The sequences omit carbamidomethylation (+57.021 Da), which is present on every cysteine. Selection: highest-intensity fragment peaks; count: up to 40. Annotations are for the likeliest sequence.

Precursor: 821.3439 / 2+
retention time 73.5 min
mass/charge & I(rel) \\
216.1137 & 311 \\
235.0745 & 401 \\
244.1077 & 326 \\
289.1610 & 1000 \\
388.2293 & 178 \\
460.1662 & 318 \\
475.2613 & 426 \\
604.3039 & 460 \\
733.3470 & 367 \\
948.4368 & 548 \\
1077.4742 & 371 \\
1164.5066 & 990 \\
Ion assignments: a2 216.1137, internal SM[+15.9949] 235.0745, b2 244.1077, y3 289.1610, y4 388.2293, b4-H2O 460.1662, y5 475.2613, y6 604.3039, y7 733.3470, y9 948.4368, y10 1077.4742, y11 1164.5066
Match: GWSM[+15.9949]SEQSEESVGGR [0.99]
Error: -0.3 ppm | Cleavages seen: 9 of 14 | Source protein: LIM domain and actin-binding protein 1 (LIMA1, Q9UHB6) | Location: 615-629 | Organism: Homo sapiens | Observed mass: 1640.673 Da | Stretches of unproven order: G1-W2, S3-M4, Q7-S8, G13-R15

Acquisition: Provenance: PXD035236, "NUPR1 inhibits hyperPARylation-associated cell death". The sample was prepared from Homo sapiens. Experimental condition: strain: MiaPaCa-2; material: cell lysate immunoprecipitate; genotype: GFP-NUPR1 overexpression; treatment: control (complete DMEM); time: 24 h; extract: anti-GFP immunoprecipitation (GFP-Trap). Proteins were cut into peptides with trypsin. MS/MS on Q Exactive Plus, fragmentation by HCD.